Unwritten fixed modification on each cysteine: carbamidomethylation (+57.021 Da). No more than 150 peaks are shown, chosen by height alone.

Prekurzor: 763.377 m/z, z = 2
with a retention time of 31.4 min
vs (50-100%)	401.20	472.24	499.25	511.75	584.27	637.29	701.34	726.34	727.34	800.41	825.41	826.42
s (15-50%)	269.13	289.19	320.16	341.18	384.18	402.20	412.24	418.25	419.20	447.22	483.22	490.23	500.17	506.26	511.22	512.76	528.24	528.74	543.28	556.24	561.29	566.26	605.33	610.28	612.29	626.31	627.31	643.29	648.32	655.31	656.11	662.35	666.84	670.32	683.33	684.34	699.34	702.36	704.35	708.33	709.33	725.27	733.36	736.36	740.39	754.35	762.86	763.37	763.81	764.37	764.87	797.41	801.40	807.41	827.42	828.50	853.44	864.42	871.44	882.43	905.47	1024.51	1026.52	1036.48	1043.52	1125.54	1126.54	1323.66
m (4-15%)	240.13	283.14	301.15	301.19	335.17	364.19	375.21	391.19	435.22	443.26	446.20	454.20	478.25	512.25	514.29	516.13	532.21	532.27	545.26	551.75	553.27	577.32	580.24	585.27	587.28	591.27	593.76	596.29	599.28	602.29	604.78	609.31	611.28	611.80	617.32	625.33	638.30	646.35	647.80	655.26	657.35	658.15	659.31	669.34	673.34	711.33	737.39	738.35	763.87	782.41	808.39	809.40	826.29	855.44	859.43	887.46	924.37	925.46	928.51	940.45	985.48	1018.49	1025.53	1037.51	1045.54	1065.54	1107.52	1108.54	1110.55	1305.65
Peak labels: internal AAP at 240.13; b3 at 320.16; internal TAAP at 341.18; internal VYT at 364.19; y4 at 401.20; y5 at 472.24; b4 at 483.22; y6 at 543.28; b5-18 at 566.26; b5 at 584.27; y7-18 at 626.31; a6 at 627.31; b6-18 at 637.29; b6 at 655.31; y8-18 at 683.33; y8-18 iso1 at 684.34; y8 at 701.34; b7-18 at 708.33; b7 at 726.34; y9-18 at 782.41; a8 at 797.41; y9 at 800.41; b8-18 at 807.41; b8 at 825.41; b8 iso1 at 826.42; b8 iso2 at 827.42; y10-18 at 853.44; b9-18 at 864.42; y10 at 871.44; b9 at 882.43; y12-18 at 1025.53; y12 at 1043.52; b12 at 1125.54; b12 iso1 at 1126.54; y14 at 1305.65; b14 at 1323.66
Leading candidate: GYVYTAAVGTAAPTPS
Estimated confidence: very strong, 99%
Could also be: none
Mods: none
Monoisotopic mass: 1524.7460 Da
Explained intensity: 40%
Bond coverage: 12 of 15
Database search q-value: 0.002
From protein: Major tail protein (19, Q9B0A2)
Residues: 14-29
Taxon: Mycobacterium phage
Observed mass: 1524.739 Da
Cleavage: one end was not made by the enzyme
Order taken from the database: G1-Y2, P13-T14, P15-S16

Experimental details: Sample from Mycobacterium phage Bxb1. Experimental condition: material: purified phage particles; extract: SDS lysate, S-trap tryptic digest. Protease: trypsin. The instrument used was timsTOF Pro 2.